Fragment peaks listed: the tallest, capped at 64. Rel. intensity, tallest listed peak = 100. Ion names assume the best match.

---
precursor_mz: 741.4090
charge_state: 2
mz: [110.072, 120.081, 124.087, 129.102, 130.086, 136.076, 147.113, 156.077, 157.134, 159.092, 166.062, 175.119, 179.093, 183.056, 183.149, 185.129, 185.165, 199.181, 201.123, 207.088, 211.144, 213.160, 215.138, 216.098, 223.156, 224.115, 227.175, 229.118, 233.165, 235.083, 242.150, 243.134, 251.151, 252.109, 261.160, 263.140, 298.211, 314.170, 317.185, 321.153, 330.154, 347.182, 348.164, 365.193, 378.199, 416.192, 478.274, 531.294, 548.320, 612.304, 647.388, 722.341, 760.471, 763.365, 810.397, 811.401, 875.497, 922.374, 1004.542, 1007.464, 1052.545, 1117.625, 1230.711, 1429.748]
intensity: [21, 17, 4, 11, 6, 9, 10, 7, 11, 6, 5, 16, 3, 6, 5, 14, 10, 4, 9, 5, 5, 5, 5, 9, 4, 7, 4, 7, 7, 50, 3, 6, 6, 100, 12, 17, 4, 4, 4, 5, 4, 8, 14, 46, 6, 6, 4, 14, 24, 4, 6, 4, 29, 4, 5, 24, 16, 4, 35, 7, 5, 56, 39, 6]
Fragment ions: 110.07 is immonium H | 136.08 is immonium Y | 175.12 is y1+ | 183.15 is PI-CO internal | 185.17 is LV-CO internal | 199.18 is LI-CO internal | 201.12 is DL-CO internal | 211.14 is PI internal | 213.16 is LV internal | 215.14 is IE-CO internal | 223.16 is HL-CO internal | 224.12 is a2+ | 227.18 is LI internal | 229.12 is DL internal | 235.08 is b2-NH3+ | 243.13 is IE internal | 251.15 is HL internal | 252.11 is b2+ | 321.15 is y2-NH3+ | 347.18 is b3-H2O+ | 348.16 is b3-NH3+ | 365.19 is b3+ | 478.27 is b4+ | 531.29 is y4-NH3+ | 548.32 is y4+ | 647.39 is y5+ | 722.34 is b6+ | 760.47 is y6+ | 875.50 is y7+ | 1004.54 is y8+ | 1117.63 is y9+ | 1230.71 is y10+
Ranking:
- NHLIEDLVPIYR | 0.99
Mods: none; Calculated monoisotopic mass: 1480.8038 Da; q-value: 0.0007; Neutral mass: 1480.803 Da; Order taken from the database: N1-H2, P9-Y11

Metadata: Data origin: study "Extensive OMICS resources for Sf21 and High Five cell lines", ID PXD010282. The study's record names Spodoptera frugiperda and Trichoplusia ni. Proteolysis: trypsin. The software merged each recognised isotope cluster into one peak at charge 1.